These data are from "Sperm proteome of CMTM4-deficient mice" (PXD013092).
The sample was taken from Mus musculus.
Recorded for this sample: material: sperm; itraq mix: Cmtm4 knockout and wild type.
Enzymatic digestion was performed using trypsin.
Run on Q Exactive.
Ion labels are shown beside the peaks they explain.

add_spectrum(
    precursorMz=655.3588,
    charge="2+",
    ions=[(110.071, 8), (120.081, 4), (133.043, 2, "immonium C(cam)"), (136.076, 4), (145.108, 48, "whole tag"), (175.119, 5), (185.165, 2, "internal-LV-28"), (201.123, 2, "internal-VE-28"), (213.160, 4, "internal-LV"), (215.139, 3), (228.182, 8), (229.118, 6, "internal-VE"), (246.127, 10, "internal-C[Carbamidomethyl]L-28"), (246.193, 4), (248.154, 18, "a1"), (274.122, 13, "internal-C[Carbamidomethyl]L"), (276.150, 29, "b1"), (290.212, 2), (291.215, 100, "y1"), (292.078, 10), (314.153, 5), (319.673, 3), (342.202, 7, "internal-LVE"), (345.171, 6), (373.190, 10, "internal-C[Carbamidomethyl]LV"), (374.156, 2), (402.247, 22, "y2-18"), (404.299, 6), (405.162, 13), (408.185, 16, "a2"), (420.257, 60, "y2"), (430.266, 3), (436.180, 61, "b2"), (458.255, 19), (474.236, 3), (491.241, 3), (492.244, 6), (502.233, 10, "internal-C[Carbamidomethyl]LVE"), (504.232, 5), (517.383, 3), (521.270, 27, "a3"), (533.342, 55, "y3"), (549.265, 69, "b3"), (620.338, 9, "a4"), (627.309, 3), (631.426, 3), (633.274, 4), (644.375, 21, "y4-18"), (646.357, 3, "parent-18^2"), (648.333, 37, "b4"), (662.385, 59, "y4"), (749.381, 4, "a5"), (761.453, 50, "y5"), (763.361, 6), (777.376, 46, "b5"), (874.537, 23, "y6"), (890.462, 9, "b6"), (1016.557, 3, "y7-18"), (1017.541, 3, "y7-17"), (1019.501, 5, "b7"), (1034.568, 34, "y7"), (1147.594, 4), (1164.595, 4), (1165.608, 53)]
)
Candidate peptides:
  [iTRAQ4plex]-MC[Carbamidomethyl]LVEIEK[iTRAQ4plex] [secure, 99%]
Molecular formula: C51[13C]6H100N12[15N]2O16S2
Backbone bonds with an ion: 7 of 7
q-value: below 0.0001
Taxon: Mus musculus
Order taken from the database: none